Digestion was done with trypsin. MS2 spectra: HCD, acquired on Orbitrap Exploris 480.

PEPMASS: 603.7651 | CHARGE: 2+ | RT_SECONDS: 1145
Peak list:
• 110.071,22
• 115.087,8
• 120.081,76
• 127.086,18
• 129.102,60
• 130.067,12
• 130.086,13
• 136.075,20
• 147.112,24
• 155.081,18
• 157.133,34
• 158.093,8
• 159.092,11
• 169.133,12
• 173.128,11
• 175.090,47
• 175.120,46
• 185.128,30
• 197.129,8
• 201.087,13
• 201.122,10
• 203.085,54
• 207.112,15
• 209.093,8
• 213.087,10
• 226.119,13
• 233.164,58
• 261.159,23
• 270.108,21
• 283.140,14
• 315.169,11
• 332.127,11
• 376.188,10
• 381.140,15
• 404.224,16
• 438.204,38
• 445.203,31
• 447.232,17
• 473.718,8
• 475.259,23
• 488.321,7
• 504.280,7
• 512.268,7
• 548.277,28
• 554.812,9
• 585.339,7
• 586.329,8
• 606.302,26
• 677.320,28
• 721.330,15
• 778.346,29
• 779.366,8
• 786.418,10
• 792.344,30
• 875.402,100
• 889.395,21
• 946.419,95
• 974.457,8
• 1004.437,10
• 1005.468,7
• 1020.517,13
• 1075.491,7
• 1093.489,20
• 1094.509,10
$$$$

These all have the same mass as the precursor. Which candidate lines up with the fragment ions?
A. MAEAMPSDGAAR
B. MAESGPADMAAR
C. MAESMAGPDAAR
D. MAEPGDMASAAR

Choose D, MAEPGDMASAAR. b and y ion matches: 7 for A, 7 for B, 7 for C and 12 for D.

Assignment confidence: 99%
Identified fragments:
y1 +R: 175.120
y4 +SAA: 404.224
y5 +A: 475.259
y6 +M: 606.302
y7 +D: 721.330
y8 +G: 778.346
y9 +P: 875.402
y9++: 438.204
y10 +E: 1004.437
y11 +A: 1075.491
b2 +MA: 203.085
b3 +E: 332.127
y1-NH3: 158.093
a2: 175.090
int. PGD: 270.108